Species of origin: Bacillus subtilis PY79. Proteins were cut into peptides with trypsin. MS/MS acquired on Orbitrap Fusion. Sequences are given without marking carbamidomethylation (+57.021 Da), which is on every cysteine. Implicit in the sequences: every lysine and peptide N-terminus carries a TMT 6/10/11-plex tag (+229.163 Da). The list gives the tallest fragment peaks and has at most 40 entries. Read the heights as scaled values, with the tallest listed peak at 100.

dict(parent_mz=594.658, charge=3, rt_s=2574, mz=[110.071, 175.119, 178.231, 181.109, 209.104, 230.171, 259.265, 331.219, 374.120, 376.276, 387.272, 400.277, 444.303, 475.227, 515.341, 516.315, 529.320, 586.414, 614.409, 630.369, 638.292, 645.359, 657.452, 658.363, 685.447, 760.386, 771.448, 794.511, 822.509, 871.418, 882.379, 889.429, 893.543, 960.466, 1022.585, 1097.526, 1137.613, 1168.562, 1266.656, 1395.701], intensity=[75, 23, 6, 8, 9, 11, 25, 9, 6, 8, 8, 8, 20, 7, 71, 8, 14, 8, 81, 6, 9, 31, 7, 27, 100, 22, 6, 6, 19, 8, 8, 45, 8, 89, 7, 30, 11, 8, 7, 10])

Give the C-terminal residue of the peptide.
Arginine (R).

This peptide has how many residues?
It has 14 residues.

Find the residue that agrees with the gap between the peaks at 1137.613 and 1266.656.
It works out to 129.043, which fits glutamate (E) (residue mass 129.043).

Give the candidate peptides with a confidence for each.
TIAVAHAEDEEVIR
Certainty: secure

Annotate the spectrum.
{"110.07": "imm(H)", "175.12": "y1", "181.11": "int. AH-CO", "209.10": "int. AH", "230.17": "intact tag", "331.22": "b1", "374.12": "int. EDE", "387.27": "y3", "444.30": "b2", "515.34": "b3", "516.32": "y4", "586.41": "a4", "614.41": "b4", "645.36": "y5", "657.45": "a5", "685.45": "b5", "760.39": "y6", "794.51": "a6", "822.51": "b6", "871.42": "y7-H2O", "889.43": "y7", "893.54": "b7", "960.47": "y8", "1022.59": "b8", "1097.53": "y9", "1137.61": "b9", "1168.56": "y10", "1266.66": "b10", "1395.70": "b11"}